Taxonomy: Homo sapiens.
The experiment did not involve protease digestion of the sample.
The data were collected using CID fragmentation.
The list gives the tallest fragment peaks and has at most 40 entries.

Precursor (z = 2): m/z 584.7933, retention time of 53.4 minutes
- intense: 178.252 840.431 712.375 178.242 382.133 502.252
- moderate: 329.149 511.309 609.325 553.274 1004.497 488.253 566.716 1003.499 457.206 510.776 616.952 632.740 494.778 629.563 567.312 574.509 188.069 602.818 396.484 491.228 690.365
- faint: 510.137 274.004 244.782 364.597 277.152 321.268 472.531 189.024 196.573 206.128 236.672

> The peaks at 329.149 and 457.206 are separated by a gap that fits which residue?
The match is glutamine (Q): gap 128.057, residue mass 128.059.

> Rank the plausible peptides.
LYQHAVQYF
Assignment confidence: almost certain
Other possibilities: none found

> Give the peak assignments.
ion	m/z
b2	277.152
y2	329.149
y3	457.206
b8²⁺	502.252
b6	712.375
b7	840.431
b8	1003.499
b8 13C	1004.497

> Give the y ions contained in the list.
y2 and y3.